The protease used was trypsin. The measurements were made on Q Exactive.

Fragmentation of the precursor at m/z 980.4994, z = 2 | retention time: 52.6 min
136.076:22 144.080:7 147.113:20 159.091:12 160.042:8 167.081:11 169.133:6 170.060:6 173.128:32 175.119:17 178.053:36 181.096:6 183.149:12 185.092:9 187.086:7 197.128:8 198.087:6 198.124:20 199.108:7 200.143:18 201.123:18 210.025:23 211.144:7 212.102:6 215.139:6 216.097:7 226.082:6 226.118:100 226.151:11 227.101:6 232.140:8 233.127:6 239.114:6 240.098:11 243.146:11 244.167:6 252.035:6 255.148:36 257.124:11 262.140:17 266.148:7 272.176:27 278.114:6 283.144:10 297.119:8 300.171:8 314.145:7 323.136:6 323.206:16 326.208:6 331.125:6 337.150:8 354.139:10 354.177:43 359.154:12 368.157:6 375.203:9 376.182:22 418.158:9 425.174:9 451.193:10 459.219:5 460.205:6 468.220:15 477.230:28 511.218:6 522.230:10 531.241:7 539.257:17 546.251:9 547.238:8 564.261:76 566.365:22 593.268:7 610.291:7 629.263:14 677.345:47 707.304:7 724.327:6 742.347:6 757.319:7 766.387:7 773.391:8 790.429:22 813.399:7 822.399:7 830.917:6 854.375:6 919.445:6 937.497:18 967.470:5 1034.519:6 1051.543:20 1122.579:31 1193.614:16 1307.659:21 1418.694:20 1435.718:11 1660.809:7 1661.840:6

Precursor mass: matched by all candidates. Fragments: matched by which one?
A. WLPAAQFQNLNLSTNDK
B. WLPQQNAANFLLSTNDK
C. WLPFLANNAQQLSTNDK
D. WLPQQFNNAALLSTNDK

The peptide is WLPQQNAANFLLSTNDK (B). Matches (b and y ions) = 9 for A, 15 for B, 9 for C and 12 for D.

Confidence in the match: firm
Labelled peaks: 147.113 y1, 262.140 y2, 376.182 y3, 477.230 y4, 564.261 y5, 677.345 y6, 790.429 y7, 937.497 y8, 1051.543 y9, 1122.579 y10, 1193.614 y11, 1307.659 y12, 1435.718 y13, 830.917 y15²⁺, 300.171 b2, 359.154 y3-NH3, 459.219 y4-H2O, 460.205 y4-NH3, 546.251 y5-H2O, 547.238 y5-NH3, 1034.519 y9-NH3, 1418.694 y13-NH3, 822.399 y15-NH3²⁺, 272.176 a2, 257.124 internal NAA, 314.145 internal QNA, 331.125 internal TND, 354.177 internal PQQ, 375.203 internal NFL, 418.158 internal STND, 468.220 internal PQQN, 539.257 internal PQQNA, 610.291 internal PQQNAA, 159.091 immonium W